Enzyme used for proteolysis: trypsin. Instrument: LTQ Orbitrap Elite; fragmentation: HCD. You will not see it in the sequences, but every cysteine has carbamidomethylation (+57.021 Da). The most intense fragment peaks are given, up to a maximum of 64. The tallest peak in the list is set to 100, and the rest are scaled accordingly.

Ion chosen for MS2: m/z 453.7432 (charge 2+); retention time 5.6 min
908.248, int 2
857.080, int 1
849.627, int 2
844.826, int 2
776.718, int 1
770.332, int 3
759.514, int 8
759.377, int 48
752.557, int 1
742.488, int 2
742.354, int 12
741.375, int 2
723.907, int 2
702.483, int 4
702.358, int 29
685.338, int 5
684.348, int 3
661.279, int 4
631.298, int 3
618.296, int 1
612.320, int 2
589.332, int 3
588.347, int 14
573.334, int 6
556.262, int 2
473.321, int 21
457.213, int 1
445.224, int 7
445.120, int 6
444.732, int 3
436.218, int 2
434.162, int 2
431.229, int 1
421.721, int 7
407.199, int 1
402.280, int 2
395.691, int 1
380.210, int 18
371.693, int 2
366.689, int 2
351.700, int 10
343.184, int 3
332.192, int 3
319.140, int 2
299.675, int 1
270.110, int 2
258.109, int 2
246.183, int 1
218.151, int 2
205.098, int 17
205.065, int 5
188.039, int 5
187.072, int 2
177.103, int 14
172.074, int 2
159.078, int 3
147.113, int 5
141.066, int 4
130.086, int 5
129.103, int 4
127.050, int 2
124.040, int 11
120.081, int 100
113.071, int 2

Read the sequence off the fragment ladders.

Precursor record: m/z 453.7432 | charge 2+ | neutral mass 905.472 Da.

Here is the y series, read from the C-terminus and starting from water plus a proton (19.018):
y1 147.113: +128.095 = K
y2 246.183: +99.070 = V
y3 402.280: +156.097 = R
y4 473.321: +71.041 = A
y5 588.347: +115.026 = D
Remainder from the last y ion to MH+: 318.13 = a gap, left open

The b series is read from the N-terminus and starts from a proton (1.007):
b2 205.098: +204.091 = possibly F + G
b3 319.140: +114.042 = N
b4 434.162: +115.022 = D

What the steps support is [204.091]NDARVK; they leave the rest open.

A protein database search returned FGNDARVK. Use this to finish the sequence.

The gap of 204.091 is FG, calculated 204.090.
Calculated mass 905.472 Da; observed 905.472 Da.

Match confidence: almost certain, 99%
What each peak is:
147.113  y1
246.183  y2
402.280  y3
473.321  y4
588.347  y5
351.700  y6++
380.210  y7++
205.098  b2
319.140  b3
434.162  b4
129.103  y1-H2O
130.086  y1-NH3
343.184  y6-NH3++
742.354  b7-H2O
371.693  b7-H2O++
177.103  a2
444.732  precursor-H2O++
445.224  precursor-NH3++
159.078  int. DA-CO
172.074  int. GN
187.072  int. DA
457.213  int. NDAR
120.081  immonium F